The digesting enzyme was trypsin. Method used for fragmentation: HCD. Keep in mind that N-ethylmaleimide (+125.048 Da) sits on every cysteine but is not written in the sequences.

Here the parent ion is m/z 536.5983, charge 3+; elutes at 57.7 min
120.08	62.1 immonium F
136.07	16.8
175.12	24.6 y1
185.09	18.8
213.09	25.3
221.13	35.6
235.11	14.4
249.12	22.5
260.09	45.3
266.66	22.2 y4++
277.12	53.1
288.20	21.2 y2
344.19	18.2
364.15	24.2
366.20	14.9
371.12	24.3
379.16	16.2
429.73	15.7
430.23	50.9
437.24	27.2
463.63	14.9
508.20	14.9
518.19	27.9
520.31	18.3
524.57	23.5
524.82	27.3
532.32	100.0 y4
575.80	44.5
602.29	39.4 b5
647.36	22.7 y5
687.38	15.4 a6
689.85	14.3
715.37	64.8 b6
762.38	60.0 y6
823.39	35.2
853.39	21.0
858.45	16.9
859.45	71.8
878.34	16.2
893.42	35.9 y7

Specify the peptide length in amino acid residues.
It has 13 residues.

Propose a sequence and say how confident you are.
* TNRETIMDDPFIR	99%

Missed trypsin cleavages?
1, located after R3.

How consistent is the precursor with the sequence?
Theory gives m/z 536.5997; the error is then -2.7 ppm.